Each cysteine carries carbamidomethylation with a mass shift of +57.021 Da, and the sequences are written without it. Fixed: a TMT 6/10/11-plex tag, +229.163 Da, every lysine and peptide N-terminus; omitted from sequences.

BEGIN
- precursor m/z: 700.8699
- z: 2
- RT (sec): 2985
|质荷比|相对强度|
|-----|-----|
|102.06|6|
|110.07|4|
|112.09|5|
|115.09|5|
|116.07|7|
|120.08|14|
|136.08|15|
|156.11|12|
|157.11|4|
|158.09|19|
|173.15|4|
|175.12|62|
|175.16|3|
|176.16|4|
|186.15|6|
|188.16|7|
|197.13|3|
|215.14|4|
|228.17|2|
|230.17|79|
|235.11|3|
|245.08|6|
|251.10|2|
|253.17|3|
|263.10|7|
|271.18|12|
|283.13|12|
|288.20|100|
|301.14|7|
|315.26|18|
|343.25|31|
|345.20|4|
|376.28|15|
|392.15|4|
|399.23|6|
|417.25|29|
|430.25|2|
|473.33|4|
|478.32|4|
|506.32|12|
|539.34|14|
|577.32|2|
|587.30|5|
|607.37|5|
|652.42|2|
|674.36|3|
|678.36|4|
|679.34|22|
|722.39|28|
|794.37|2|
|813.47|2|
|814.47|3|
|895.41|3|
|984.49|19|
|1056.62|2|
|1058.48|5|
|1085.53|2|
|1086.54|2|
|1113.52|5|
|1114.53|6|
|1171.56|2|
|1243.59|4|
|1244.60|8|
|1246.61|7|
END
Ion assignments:
175.12,y1+ +R
288.20,y2+ +I
417.25,y3+ +E
679.34,y5+ +FD
794.37,y6+ +D
895.41,y7+ +T
1058.48,y8+ +Y
343.25,b1+ +L
506.32,b2+ +Y
607.37,b3+ +T
722.39,b4+ +D
984.49,b6+ +FD
1113.52,b7+ +E
157.11,y1-H2O+
158.09,y1-NH3+
271.18,y2-NH3+
399.23,y3-H2O+
315.26,a1+
478.32,a2+
1085.53,a7+
235.11,int. DF-CO
245.08,int. DE
263.10,int. DF
392.15,int. FDE
102.06,E immonium
112.09,R-NH3 immonium
120.08,F immonium
136.08,Y immonium
230.17,whole tag
1086.54,a7+ iso1
1114.53,b7+ iso1
Candidate peptides:
1) LYTDFDEIR	very strong, 99%
Modifications: only the fixed ones; Precursor error: +4.7 ppm; Intensity explained: 76%; Backbone bonds with an ion: 7 of 8; Protein match: Dynamin-1-like protein (Dnm1l, Q8K1M6); Position in protein: 100-108; Protein's organism: Mus musculus; Precursor neutral mass: 1399.725 Da

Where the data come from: The sample was sourced from Mus musculus. The protein sample was treated with trypsin for digestion. Mass spectrometer: Q Exactive. Fragmentation method: HCD.